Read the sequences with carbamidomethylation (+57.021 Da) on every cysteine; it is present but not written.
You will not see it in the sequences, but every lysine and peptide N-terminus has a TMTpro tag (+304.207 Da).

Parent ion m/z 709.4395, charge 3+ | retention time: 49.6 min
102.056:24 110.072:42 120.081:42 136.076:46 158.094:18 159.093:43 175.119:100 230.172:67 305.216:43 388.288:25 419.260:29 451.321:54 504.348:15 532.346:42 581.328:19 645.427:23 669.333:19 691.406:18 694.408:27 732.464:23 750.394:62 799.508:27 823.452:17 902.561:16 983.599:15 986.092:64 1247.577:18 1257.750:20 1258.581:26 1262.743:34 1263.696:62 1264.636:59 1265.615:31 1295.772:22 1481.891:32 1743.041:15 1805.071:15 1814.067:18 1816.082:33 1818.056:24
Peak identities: 136.08 Imm-Y; 158.09 y1-NH3; 175.12 y1; 305.22 whole tag; 419.26 b1; 504.35 a2; 532.35 b2; 645.43 b3; 732.46 b4; 902.56 b6; 1295.77 y9; 1481.89 y11
Candidate: NLLSVAYKNVIGAR, probability 99%
Modified residues: only the fixed ones; Chemical formula: C84[13C]14H166N22[15N]4O25; Theoretical neutral mass: 2125.2869 Da; Mass error: +4.6 ppm; Matched intensity: 31%; Bond coverage: 7 of 13; Protein's organism: Mus musculus; Neutral mass: 2125.297 Da

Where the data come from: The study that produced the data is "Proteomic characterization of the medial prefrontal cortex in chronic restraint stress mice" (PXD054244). Species sampled: Mus musculus. Sample conditions: material: medial prefrontal cortex. Cleaved with trypsin. Instrument of acquisition: Orbitrap Fusion Lumos.